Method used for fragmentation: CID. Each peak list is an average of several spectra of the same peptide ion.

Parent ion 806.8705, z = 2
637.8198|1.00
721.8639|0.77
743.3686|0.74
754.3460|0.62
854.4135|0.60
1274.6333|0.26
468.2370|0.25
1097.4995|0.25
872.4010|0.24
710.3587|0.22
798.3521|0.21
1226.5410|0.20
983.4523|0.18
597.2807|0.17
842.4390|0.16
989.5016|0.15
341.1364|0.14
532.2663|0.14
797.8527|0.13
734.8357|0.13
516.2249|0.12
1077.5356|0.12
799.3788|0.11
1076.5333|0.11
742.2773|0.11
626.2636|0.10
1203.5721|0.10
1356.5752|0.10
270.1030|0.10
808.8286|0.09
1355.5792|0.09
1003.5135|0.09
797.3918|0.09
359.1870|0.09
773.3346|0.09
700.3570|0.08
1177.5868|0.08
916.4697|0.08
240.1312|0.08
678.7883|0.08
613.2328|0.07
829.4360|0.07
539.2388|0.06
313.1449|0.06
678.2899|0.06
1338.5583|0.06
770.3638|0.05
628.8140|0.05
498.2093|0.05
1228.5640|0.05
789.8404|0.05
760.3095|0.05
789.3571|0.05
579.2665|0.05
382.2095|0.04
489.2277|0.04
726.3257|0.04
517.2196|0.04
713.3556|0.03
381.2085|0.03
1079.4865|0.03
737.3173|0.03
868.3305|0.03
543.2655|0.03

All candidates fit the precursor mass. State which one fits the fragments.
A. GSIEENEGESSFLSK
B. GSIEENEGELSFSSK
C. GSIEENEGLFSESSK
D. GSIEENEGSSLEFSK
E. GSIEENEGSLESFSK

E, sequence GSIEENEGSLESFSK.

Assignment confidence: high
Labelled peaks: 240.1312 = b3-18 | 381.2085 = y3 | 468.2370 = y4 | 498.2093 = b5-18 | 516.2249 = b5 | 517.2196 = b5 13C | 579.2665 = y5-18 | 597.2807 = y5 | 613.2328 = b6-17 | 678.2899 = y12(2+) | 678.7883 = y12(2+) 13C | 710.3587 = y6 | 726.3257 = y13-17(2+) | 734.8357 = y13(2+) | 742.2773 = b7-17 | 797.3918 = y7 | 797.8527 = prec-18(2+) | 798.3521 = prec-17(2+) | 854.4135 = y8 | 983.4523 = y9 | 1079.4865 = y10-18 | 1097.4995 = y10 | 1226.5410 = y11 | 1338.5583 = y12-17 | 1355.5792 = y12 | 1356.5752 = y12 13C